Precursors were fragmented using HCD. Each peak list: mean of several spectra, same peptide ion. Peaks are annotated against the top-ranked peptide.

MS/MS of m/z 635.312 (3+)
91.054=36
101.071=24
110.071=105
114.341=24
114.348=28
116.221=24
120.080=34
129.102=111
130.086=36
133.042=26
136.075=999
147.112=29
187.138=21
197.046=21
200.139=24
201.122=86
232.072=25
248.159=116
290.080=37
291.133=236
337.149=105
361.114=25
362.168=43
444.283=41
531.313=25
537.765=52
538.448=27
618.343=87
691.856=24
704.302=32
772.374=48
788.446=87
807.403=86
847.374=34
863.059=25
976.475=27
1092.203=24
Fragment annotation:
136.075,immonium Y
291.133,b2
248.159,y2
129.102,y1-H2O
110.071,immonium H
618.343,y6
788.446,y8
807.403,y15++
201.122,int VT
362.168,b3
444.283,y4
290.080,int C[+57.0215]E
130.086,y1-NH3
147.112,y1
133.042,immonium C(cam)
531.313,y5
232.072,int AC[+57.0215]
361.114,int AC[+57.0215]E
101.071,immonium Q
691.856,y13++
Ranked matches:
* V[+27.9949]YAC[+57.0215]EVTHQGLSSPVTK (prob. 0.99)
Mods: formylation on V1 and carbamidomethylation on C4
Theoretical neutral mass: 1902.9146 Da
Share of listed intensity explained: 79%
Bond coverage: 9 of 16
Residues whose order the peaks leave open: V1-Y2, E5-Q9, G10-L11, P14-V15